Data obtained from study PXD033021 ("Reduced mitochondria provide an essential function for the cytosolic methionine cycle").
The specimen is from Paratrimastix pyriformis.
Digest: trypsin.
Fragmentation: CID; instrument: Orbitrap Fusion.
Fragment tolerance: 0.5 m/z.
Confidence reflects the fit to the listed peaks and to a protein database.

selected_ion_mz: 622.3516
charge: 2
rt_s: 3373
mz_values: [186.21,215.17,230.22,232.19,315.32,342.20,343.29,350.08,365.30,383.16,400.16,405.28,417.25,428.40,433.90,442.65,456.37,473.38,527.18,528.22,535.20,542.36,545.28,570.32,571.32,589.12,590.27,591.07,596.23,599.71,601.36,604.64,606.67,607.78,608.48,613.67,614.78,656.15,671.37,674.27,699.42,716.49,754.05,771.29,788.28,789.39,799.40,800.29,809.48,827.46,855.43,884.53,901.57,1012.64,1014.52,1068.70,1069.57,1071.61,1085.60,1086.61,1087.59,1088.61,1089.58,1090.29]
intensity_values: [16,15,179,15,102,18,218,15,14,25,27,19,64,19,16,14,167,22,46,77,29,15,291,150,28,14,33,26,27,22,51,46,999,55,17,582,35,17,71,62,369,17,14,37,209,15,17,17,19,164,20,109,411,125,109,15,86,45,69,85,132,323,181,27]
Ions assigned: 613.67 = p-H2O++; 901.57 = y8; 699.42 = b4; 545.28 = y5; 343.29 = b1; 788.28 = y7; 456.37 = b2; 827.46 = b5; 570.32 = b3; 1012.64 = b7; 884.53 = b6; 315.32 = a1; 1069.57 = b8; 528.22 = y5-NH3; 671.37 = a4; 417.25 = y4; 674.27 = y6; 527.18 = y5-H2O; 771.29 = y7-NH3; 571.32 = b3 M+1; 400.16 = y4-NH3; 809.48 = b5-H2O; 789.39 = y7 M+1
Assignment: [TMT6plex]-LLNEQGQGR
Reliability: 99%
Elemental formula: C49[13C]4H91N16[15N]O17; Monoisotopic mass: 1242.6883 Da; Error: +0.2 ppm; Intensity explained: 55%; Bond coverage: 8 of 8; Observed mass: 1242.689 Da